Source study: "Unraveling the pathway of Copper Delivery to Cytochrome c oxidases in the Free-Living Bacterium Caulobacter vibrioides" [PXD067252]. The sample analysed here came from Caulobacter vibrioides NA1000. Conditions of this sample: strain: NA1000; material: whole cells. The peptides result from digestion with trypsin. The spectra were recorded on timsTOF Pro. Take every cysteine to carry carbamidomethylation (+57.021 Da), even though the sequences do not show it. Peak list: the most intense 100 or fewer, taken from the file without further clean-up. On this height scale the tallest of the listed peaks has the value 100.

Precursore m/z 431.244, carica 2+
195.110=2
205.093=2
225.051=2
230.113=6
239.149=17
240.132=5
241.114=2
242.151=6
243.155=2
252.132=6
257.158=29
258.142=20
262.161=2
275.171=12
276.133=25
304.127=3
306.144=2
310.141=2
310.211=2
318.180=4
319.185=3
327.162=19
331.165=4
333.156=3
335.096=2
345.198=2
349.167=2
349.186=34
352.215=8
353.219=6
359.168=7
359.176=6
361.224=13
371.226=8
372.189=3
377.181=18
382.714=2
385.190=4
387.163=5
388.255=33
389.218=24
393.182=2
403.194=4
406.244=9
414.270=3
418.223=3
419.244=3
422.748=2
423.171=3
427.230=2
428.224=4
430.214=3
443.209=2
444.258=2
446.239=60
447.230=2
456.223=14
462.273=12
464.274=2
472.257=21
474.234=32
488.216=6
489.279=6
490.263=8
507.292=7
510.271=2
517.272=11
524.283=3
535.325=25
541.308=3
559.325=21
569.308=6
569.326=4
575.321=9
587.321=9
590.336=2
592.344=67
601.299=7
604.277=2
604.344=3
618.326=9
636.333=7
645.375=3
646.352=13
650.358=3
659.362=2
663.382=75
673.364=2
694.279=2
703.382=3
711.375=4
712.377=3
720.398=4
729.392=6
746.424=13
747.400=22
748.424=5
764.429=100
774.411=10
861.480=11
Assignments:
mz,ion
230.113,int(TAG)
242.151,a(3)
243.155,a(3) iso1
252.132,b(3)-H2O
257.158,y(2)-H2O
258.142,y(2)-NH3
275.171,y(2)
276.133,int(AGF)
318.180,int(GFL)
327.162,b(4)
371.226,y(3)-NH3
377.181,int(TAGF)
382.714,y(7)^2+
388.255,y(3)
389.218,int(FLQ)
446.239,a(5)
456.223,b(5)-H2O
474.234,b(5)
535.325,y(4)
559.325,a(6)
569.308,b(6)-H2O
575.321,y(5)-NH3
587.321,b(6)
592.344,y(5)
646.352,y(6)-NH3
663.382,y(6)
746.424,y(7)-H2O
747.400,y(7)-NH3
764.429,y(7)
861.480,p
Putative IDs:
1. PTAGFLQK (99%)
Modifications: none; Theoretical neutral mass: 860.4756 Da; Explained intensity: 66%; Bonds covered: 6 of 7; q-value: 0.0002; Measured neutral mass: 860.473 Da; Specificity: one end was not made by the enzyme